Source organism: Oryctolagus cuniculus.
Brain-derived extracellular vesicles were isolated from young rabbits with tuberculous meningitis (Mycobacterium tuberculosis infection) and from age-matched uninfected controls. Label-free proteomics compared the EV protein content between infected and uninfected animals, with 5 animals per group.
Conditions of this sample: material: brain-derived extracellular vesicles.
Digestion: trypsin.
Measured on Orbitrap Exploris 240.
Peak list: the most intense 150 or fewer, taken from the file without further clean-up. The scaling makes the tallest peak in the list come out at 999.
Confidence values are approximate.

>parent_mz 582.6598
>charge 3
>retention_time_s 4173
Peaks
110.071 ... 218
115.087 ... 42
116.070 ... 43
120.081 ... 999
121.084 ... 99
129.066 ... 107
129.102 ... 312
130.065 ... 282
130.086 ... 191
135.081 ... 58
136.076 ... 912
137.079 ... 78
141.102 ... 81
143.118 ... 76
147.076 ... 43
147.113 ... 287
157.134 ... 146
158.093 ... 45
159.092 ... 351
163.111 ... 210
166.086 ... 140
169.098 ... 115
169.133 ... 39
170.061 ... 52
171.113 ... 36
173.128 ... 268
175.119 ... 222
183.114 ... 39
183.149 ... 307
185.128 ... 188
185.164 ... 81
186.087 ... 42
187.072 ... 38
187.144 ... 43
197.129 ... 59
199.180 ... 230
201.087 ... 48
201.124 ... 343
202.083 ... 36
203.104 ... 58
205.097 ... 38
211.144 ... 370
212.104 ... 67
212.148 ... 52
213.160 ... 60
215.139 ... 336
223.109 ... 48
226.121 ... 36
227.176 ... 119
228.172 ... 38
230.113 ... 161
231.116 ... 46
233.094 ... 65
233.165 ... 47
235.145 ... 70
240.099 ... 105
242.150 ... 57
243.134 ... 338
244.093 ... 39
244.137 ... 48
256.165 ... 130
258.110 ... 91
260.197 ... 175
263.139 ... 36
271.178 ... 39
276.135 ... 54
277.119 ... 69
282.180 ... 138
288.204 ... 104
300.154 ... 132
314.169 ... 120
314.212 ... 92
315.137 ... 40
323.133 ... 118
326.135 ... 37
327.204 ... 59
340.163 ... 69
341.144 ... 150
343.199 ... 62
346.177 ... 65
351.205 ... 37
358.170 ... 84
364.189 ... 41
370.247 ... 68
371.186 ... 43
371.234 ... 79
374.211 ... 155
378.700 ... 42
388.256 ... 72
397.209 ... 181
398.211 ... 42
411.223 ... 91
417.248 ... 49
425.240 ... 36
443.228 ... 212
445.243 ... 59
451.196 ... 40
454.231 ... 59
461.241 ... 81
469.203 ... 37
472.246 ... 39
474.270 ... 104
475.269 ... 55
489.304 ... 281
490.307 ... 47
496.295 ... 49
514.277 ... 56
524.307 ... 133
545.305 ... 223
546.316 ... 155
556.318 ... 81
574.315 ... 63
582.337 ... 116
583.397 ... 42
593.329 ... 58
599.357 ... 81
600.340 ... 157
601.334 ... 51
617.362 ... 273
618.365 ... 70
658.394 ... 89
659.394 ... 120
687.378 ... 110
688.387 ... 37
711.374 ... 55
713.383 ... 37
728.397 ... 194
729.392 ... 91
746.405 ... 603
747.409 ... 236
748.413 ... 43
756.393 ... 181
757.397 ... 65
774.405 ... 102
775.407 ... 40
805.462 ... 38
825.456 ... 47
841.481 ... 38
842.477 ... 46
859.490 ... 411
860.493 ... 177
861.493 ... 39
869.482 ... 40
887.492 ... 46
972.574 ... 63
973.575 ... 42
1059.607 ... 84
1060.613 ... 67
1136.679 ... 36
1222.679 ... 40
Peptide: IEAPLYSLLEQTQLK [high]
Mods: none
Monoisotopic mass: 1744.9611 Da
Matched intensity: 42%
From protein: Heat shock protein 105 kDa (HSPH1, A0A5F9CER0)
Location: 317-331
Precursor neutral mass: 1744.958 Da
Order not fixed by the main ion series: I1-E2
Ion assignments: 147.11 = y_1, 260.20 = y_2, 388.26 = y_3, 489.30 = y_4, 617.36 = y_5, 746.41 = y_6, 859.49 = y_7, 972.57 = y_8, 1059.61 = y_9, 1222.68 = y_10, 243.13 = b_2, 314.17 = b_3, 411.22 = b_4, 524.31 = b_5, 687.38 = b_6, 774.41 = b_7, 887.49 = b_8, 129.10 = y_1-H2O, 130.09 = y_1-NH3, 370.25 = y_3-H2O, 371.23 = y_3-NH3, 599.36 = y_5-H2O, 600.34 = y_5-NH3, 728.40 = y_6-H2O, 841.48 = y_7-H2O, 756.39 = b_7-H2O, 869.48 = b_8-H2O, 215.14 = a_2, 282.18 = int(APL), 340.16 = int(QTQ-H2O), 343.20 = int(TQL), 346.18 = int(LYS-H2O), 358.17 = int(QTQ), 364.19 = int(LYS), 445.24 = int(APLY), 461.24 = int(PLYS), 136.08 = immonium Y, 137.08 = immonium Y iso1, 244.14 = b_2 iso1, 490.31 = y_4 iso1, 618.37 = y_5 iso1, 688.39 = b_6 iso1, 747.41 = y_6 iso1, 748.41 = y_6 iso2, 757.40 = b_7-H2O iso1, 775.41 = b_7 iso1, 860.49 = y_7 iso1, 861.49 = y_7 iso2, 973.58 = y_8 iso1, 1060.61 = y_9 iso1